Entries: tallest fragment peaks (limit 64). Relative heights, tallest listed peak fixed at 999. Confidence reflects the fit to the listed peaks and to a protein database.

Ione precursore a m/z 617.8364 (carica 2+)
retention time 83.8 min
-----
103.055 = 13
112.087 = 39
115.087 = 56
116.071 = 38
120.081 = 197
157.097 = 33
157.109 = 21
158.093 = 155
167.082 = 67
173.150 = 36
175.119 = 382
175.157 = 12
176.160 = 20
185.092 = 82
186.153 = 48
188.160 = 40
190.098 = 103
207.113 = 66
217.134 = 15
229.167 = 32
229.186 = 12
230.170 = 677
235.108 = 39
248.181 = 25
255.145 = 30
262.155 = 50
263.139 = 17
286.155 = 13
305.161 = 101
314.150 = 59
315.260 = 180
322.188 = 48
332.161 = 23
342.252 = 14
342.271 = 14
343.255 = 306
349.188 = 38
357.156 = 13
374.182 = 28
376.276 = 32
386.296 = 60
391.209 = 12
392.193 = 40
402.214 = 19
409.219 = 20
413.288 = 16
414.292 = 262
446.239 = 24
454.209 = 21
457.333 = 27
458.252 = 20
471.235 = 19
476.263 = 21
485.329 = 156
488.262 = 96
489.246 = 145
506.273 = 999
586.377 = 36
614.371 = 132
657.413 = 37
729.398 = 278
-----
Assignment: [+229.1629]-LAAEDPSFR, probability 99%
Chemical formula: C52[13C]4H88N13[15N]O17 | Calculated mass: 1233.6556 Da | Precursor mass error: +2.1 ppm | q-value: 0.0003 | From protein: Tr-type G domain-containing protein (EHUX00137_LOCUS10795, A0A7S3RYX1) | Protein positions: 507-515 | Organism: Emiliania huxleyi
Fragment annotation:
112.087  immonium R-NH3
120.081  immonium F
157.097  int PS-CO
157.109  y1-H2O
158.093  y1-NH3
167.082  int PS-H2O
175.119  y1
185.092  int PS
207.113  int SF-CO
230.170  tag ion
235.108  int SF
305.161  y2-NH3
314.150  int PSF-H2O
315.260  a1
322.188  y2
332.161  int PSF
343.255  b1
386.296  a2
391.209  y3-H2O
392.193  y3-NH3
409.219  y3
414.292  b2
457.333  a3
485.329  b3
488.262  y4-H2O
489.246  y4-NH3
506.273  y4
586.377  a4
614.371  b4
729.398  b5

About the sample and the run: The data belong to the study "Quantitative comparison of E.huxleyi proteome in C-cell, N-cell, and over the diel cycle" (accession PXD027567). Species of origin: Emiliania huxleyi. Digestion: trypsin. MS/MS on Q Exactive HF, fragmentation by HCD.